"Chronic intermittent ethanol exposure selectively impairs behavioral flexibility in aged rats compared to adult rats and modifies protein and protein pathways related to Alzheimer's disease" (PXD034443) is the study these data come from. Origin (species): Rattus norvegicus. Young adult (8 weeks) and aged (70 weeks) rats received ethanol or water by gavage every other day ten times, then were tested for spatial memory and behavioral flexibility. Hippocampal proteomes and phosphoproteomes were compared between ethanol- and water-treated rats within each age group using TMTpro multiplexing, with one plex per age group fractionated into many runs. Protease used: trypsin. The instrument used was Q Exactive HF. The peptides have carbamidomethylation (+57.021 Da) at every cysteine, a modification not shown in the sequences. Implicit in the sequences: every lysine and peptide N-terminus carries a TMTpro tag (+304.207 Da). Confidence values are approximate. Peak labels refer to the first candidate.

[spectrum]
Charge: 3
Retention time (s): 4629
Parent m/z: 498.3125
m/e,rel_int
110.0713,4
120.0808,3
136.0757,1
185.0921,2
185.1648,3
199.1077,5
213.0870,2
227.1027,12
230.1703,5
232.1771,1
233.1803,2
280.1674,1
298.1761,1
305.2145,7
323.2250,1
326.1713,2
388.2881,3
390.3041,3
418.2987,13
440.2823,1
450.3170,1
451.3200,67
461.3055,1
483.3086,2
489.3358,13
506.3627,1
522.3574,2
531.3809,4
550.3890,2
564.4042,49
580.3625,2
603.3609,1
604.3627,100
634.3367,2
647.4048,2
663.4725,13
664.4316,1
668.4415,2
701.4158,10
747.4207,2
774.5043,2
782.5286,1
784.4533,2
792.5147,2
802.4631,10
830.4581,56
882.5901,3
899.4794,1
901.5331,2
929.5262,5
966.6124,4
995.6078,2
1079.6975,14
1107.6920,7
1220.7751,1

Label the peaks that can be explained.
451.3200 y1, 564.4042 y2, 663.4725 y3, 792.5147 y4, 418.2987 b1, 489.3358 b2, 604.3627 b3, 701.4158 b4, 830.4581 b5, 929.5262 b6, 774.5043 y4-H2O, 390.3041 a1, 802.4631 a5, 901.5331 a6, 185.0921 internal DP-CO, 199.1077 internal PE-CO, 213.0870 internal DP, 227.1027 internal PE, 326.1713 internal PEV, 305.2145 intact tag

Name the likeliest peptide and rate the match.
LADPEVLK [0.99]

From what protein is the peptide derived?
CCR4-NOT transcription complex, subunit 4 (Cnot4, A0ABZ3NNF0), residues 120 to 127.

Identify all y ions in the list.
y1, y2, y3 and y4.